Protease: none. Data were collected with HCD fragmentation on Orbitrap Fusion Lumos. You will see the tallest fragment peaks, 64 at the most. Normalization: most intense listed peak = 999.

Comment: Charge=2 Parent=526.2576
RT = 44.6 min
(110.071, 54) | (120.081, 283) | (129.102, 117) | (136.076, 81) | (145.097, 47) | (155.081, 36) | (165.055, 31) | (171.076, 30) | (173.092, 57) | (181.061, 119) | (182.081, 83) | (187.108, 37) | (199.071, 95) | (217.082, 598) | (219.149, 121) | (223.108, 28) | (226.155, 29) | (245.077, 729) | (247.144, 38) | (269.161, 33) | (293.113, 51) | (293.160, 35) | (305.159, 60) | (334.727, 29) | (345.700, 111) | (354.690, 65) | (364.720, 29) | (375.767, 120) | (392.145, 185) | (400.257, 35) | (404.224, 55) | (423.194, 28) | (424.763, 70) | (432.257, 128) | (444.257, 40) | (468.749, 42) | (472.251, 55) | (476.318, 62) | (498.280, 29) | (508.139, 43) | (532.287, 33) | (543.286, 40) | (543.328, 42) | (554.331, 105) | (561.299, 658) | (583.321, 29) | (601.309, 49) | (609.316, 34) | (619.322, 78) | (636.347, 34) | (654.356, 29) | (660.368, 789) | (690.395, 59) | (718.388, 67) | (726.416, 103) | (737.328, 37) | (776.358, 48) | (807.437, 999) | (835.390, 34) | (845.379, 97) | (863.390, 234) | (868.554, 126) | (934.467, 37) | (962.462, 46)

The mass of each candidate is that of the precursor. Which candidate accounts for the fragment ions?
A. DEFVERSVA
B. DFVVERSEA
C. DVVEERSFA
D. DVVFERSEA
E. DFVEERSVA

The peptide is DEFVERSVA (A).

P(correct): 99%
Ions assigned: 120.08 imm. F, 187.11 int(SV), 217.08 a2, 219.15 int(FV-CO), 245.08 b2, 247.14 int(FV), 392.15 b3, 404.22 y7^2+, 423.19 b7-H2O^2+, 432.26 y4, 472.25 int(VERS), 532.29 int(FVER), 543.29 y5-H2O, 561.30 y5, 660.37 y6, 776.36 b6, 807.44 y7, 835.39 a7, 845.38 b7-H2O, 863.39 b7, 934.47 a8, 962.46 b8